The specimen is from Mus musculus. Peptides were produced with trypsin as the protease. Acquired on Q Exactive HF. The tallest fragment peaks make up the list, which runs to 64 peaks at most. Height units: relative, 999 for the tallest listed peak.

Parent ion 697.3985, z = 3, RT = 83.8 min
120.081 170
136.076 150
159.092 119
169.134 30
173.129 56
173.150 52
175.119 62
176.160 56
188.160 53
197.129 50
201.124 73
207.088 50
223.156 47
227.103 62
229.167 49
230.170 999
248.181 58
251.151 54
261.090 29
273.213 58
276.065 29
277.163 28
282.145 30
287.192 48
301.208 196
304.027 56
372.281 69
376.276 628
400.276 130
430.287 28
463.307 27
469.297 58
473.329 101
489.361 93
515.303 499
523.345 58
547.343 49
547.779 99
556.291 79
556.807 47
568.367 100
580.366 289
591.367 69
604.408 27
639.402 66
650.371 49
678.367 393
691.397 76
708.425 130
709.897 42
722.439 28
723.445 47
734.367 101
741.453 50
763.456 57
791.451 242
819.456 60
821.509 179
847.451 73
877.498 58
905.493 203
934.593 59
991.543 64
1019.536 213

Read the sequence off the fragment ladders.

The precursor sits at m/z 697.3985 with charge 3+, so the neutral mass is 2089.174 Da.

From the C-terminus, the y series, with water plus one proton (19.018) as its origin:
y1 376.276: +357.258 = K(+229.16)
y2 523.345: +147.069 = F
y3 580.366: +57.021 = G
y4 708.425: +128.059 = Q
y5 821.509: +113.084 = L/I
y6 934.593: +113.084 = L/I
Intact peptide (MH+) less the final y ion: 1155.59 = a stretch that the mass alone does not identify

b-ion series, N-terminus onward, starting at 1.007 (a proton):
b1 301.208: +300.201 = A with the terminal +229.16
b2 400.276: +99.068 = V
b3 515.303: +115.027 = D
b4 678.367: +163.064 = Y
b5 791.451: +113.084 = L/I
b6 905.493: +114.042 = N
b7 1019.536: +114.043 = N

Across the two ladders, b 1019.536 to the complement of y 934.593: 137.06 = H

Matched peptide: [+229.1629]-AVDYLNNHLLQGFK[+229.1629]. Calculated mass: 2089.173 Da. The mass differences alone cannot distinguish L from I.

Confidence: confident
Annotated peaks:
120.081	Imm-F
136.076	Imm-Y
223.156	internal HL-CO
230.170	intact tag
251.151	internal HL
273.213	a1
301.208	b1
372.281	a2
376.276	y1
400.276	b2
515.303	b3
523.345	y2
580.366	y3
650.371	y9++
678.367	b4
691.397	parent-H2O+++
708.425	y4
763.456	a5
791.451	b5
821.509	y5
877.498	a6
905.493	b6
934.593	y6
991.543	a7
1019.536	b7